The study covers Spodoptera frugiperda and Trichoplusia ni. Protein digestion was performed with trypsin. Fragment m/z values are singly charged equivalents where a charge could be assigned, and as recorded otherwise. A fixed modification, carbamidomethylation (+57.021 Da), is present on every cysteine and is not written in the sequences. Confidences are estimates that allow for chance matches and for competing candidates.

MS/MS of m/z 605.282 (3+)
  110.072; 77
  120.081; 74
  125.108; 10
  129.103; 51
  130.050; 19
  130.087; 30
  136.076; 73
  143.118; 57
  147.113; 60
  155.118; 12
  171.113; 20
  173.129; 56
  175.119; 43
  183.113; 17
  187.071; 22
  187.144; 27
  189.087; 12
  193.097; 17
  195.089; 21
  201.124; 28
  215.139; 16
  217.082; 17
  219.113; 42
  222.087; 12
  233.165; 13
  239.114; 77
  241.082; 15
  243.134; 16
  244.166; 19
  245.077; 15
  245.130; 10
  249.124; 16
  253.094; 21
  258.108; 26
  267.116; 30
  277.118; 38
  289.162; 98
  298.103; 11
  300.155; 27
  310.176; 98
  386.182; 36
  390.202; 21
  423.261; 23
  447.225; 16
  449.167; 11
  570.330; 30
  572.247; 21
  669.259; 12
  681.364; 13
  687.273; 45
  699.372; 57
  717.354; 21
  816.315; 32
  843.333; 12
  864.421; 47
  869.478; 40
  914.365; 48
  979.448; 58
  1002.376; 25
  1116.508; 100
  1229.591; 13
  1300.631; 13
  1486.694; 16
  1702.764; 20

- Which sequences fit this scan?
  THFGEDEEGIEFIYK
Confidence: confident

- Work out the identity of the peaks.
  147.113,y1
310.176,y2
423.261,y3
570.330,y4
699.372,y5
869.478,y7
239.114,b2
386.182,b3
572.247,b5
687.273,b6
816.315,b7
1002.376,b9
129.103,y1-H2O
130.087,y1-NH3
681.364,y5-H2O
669.259,b6-H2O
300.155,internal-EGI
390.202,internal-IEF
447.225,internal-GIEF
449.167,internal-FGED
110.072,immonium H
120.081,immonium F
136.076,immonium Y

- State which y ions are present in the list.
  y1, y2, y3, y4, y5 and y7.

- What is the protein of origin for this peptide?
  Dedicator of cytokinesis protein 9 (A0A5Q0TYY9, Spodoptera frugiperda), residues 1782 to 1796.